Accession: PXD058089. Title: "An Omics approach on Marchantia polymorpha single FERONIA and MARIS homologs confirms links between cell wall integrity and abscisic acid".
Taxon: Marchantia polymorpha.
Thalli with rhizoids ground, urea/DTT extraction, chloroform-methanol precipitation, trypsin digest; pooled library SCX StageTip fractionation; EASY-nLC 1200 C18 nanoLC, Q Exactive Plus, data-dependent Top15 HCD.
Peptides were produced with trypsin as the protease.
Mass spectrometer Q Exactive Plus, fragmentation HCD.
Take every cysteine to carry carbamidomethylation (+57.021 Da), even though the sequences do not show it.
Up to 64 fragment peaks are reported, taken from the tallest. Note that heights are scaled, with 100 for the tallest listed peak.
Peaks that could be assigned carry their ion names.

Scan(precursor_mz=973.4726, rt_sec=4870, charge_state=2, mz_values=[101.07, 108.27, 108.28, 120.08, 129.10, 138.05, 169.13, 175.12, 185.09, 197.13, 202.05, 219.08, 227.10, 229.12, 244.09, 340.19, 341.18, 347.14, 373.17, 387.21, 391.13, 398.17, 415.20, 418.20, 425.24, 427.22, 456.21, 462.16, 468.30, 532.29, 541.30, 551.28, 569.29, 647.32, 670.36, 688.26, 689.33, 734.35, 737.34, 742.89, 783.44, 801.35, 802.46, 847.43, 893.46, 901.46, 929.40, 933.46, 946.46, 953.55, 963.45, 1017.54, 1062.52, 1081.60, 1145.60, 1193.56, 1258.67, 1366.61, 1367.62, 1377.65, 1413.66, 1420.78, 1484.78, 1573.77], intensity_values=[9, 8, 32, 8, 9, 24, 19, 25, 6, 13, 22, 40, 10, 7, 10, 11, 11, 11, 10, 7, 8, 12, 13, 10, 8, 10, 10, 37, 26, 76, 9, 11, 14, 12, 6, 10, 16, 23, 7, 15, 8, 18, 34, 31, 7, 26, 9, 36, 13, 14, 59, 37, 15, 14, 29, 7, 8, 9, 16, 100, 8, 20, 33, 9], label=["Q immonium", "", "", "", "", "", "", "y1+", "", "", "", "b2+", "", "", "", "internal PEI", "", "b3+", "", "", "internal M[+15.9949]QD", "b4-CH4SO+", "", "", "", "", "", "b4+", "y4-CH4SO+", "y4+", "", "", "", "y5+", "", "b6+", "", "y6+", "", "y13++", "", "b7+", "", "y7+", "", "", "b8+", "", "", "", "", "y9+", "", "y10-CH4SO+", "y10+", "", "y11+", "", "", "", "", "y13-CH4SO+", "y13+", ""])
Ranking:
1) AM[+15.9949]QDPEIQGILSDPIM[+15.9949]R - high
PTMs: oxidation on M2 and oxidation on M16 | Molecular formula: C81H136N22O29S2 | Mass error: +1.1 ppm | Bonds covered: 11 of 16 | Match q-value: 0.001